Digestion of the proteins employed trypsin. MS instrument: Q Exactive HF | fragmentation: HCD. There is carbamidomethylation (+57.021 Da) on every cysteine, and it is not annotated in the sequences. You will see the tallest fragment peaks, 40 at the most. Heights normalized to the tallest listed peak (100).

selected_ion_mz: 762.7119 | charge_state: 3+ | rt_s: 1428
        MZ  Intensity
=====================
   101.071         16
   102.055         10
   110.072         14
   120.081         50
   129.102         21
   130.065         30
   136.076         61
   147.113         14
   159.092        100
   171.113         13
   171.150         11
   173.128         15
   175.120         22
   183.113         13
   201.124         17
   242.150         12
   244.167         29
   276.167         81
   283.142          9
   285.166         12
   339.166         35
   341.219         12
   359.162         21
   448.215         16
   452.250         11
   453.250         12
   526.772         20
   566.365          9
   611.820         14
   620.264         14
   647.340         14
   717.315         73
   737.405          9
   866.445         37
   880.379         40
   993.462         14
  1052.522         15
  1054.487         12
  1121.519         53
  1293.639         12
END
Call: QRPGQGLEWIGAIYPGDGDTR (99%)
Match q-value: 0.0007
Neutral mass: 2285.114 Da
What each peak is:
- 101.071: a1
- 102.055: imm E
- 136.076: imm Y
- 159.092: imm W
- 171.113: internal-GL
- 175.120: y1
- 242.150: internal-IGA
- 276.167: y2
- 283.142: internal-PGQ
- 285.166: b2
- 359.162: y7^2
- 448.215: y4
- 526.772: b9^2
- 611.820: b11^2
- 620.264: y6
- 647.340: b12^2
- 717.315: y7
- 737.405: b7
- 866.445: b8
- 880.379: y8
- 993.462: y9
- 1052.522: b9
- 1121.519: y11